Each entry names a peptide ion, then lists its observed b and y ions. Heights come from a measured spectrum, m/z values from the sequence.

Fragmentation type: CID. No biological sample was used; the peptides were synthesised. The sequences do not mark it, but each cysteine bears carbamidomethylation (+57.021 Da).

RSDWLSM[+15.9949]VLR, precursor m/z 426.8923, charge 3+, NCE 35
175.119 10 y1
267.657 10 y4++
273.127 5 b4++
288.203 18 y2
311.173 100 y5++
329.669 32 b5++
359.167 10 b3
367.715 12 y6++
373.185 35 b6++
387.271 27 y3
446.703 8 b7++
496.237 25 b8++
534.307 43 y4
545.247 32 b4
552.779 15 b9++
621.339 95 y5
658.331 52 b5
745.363 5 b6

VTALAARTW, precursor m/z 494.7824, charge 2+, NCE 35
201.123 18 b2
205.097 17 y1
272.160 10 b3
306.145 37 y2
385.245 40 b4
392.737 6 b8++
394.724 13 y7++
445.248 6 y8++
456.282 44 b5
462.246 31 y3
527.319 15 b6
533.283 83 y4
604.320 100 y5
683.420 44 b7
717.404 30 y6
784.468 34 b8
788.441 60 y7
889.489 3 y8

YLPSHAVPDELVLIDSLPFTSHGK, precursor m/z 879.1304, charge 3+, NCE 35
341.193 1 y3
387.201 3 y7++
428.225 3 y4
487.259 3 y9++
529.273 4 y5
544.772 1 y10++
555.267 4 b10++
598.298 5 b5
601.314 2 y11++
611.809 13 b11++
657.856 4 y12++
661.343 28 b12++
669.336 6 b6
676.341 3 y6
707.390 2 y13++
717.885 22 b13++
768.404 21 b7
773.394 100 y7
774.427 52 b14++
828.454 2 y15++
831.940 6 b15++
865.457 3 b8
886.478 6 y8
931.999 4 b17++
934.494 13 y17++
973.510 16 y9
980.484 3 b9
984.028 6 y18++
1019.546 14 y19++
1088.076 3 y20++
1088.537 37 y10
1109.526 4 b10
1131.592 6 y21++
1148.099 1 b21++
1180.118 26 y22++
1201.621 18 y11
1216.628 5 b22++
1222.610 7 b11
1314.705 10 y12
1321.679 11 b12
1413.774 1 y13
1434.763 5 b13
1662.874 2 b15

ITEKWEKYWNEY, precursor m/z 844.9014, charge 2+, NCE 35
311.124 5 y2
344.182 10 b3
425.167 24 y3
458.250 1 b7++
472.277 28 b4
539.782 2 b8++
611.246 25 y4
632.822 17 b9++
658.356 57 b5
673.314 36 y9++
689.843 48 b10++
737.836 34 y10++
754.364 81 b11++
774.309 23 y5
787.398 92 b6
788.359 82 y11++
902.404 68 y6
915.493 51 b7
1031.447 67 y7
1078.557 61 b8
1217.526 100 y8
1264.636 67 b9
1345.621 15 y9
1378.679 21 b10
1474.664 7 y10

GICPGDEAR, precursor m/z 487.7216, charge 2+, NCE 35
171.113 2 b2
331.143 37 b3
375.199 1 y3
402.669 100 y7++
459.211 1 y8++
644.300 63 y6
804.331 12 y7

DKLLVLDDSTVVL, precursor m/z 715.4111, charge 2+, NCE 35
231.170 20 y2
244.129 5 b2
330.239 2 y3
341.729 1 b6++
357.213 5 b3
399.242 1 b7++
431.286 3 y4
456.755 2 b8++
470.297 19 b4
500.271 9 b9++
518.318 15 y5
550.795 7 b10++
569.366 68 b5
600.330 62 b11++
633.345 8 y6
649.864 88 b12++
657.898 7 y12++
682.450 41 b6
748.372 15 y7
797.477 15 b7
861.456 49 y8
912.504 5 b8
960.525 14 y9
999.536 3 b9
1073.609 5 y10
1100.583 8 b10
1186.693 18 y11
1199.652 100 b11
1298.720 8 b12

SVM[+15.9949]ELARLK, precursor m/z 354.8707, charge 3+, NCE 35
187.108 7 b2
300.713 1 y5++
334.143 4 b3
365.235 3 y6++
438.752 100 y7++
488.286 5 y8++

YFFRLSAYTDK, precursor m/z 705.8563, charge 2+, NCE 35
262.140 18 y2
311.139 8 b2
363.187 24 y3
364.200 2 b5++
399.206 1 y7++
407.716 1 b6++
443.235 3 b7++
458.207 1 b3
524.766 1 b8++
526.251 19 y4
550.790 16 y9++
575.290 3 b9++
597.288 19 y5
614.309 29 b4
624.325 14 y10++
632.803 5 b10++
684.320 37 y6
727.393 10 b5
797.404 18 y7
814.425 28 b6
885.462 55 b7
953.505 6 y8
1048.525 77 b8
1100.573 21 y9
1149.573 41 b9
1247.642 10 y10
1264.600 100 b10